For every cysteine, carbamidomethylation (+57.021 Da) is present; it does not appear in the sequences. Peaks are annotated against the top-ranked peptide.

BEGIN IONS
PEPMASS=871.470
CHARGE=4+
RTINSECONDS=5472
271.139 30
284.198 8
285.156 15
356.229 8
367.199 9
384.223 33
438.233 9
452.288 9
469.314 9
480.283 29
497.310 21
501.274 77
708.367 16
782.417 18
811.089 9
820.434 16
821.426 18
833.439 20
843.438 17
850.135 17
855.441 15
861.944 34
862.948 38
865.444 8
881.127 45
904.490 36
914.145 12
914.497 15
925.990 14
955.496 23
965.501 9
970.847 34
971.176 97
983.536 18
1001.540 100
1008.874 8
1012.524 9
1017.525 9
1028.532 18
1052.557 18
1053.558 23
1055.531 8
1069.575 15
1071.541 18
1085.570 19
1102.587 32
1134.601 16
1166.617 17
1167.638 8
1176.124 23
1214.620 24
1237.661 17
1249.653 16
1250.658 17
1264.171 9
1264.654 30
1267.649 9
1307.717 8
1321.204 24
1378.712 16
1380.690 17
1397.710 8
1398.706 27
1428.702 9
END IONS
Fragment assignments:
438.233,y3 +YQK
708.367,y6 +QAA
904.490,y8 +PV
1001.540,y9 +P
501.274,y9++
1102.587,y10 +T
1249.653,y11 +F
1378.712,y12 +E
782.417,y14++ +GK
1028.532,y18++
1134.601,y20++ +VL
1214.620,y21++ +C
1264.171,y22++ +V
970.847,y26+++
1085.570,y10-NH3
271.139,internal GNV
284.198,internal LLG
285.156,internal LGN
384.223,internal LGNV
971.176,y26+++ iso1
1250.658,y11 iso1
Putative peptide: (+43.01)-FRLLGNVLVCVLAHHFGKEFTPPVQAAYQK (confidence 0.90)
Modified residues: carbamylation on the N-terminus
Formula: C162H248N44O40S
Monoisotopic mass: 3481.8445 Da
Bonds covered: 13 of 29
From protein: Hemoglobin subunit beta (HBB, P68871)
Location: 104-133
Taxon: Homo sapiens

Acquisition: The biological material was derived from Homo sapiens. Experimental condition: material: lung tissue; clinical group: lung adenocarcinoma tumor; method: nanoLC-MS/MS, Q Exactive Plus, data-dependent, label-free. Tandem mass spectra were obtained by HCD.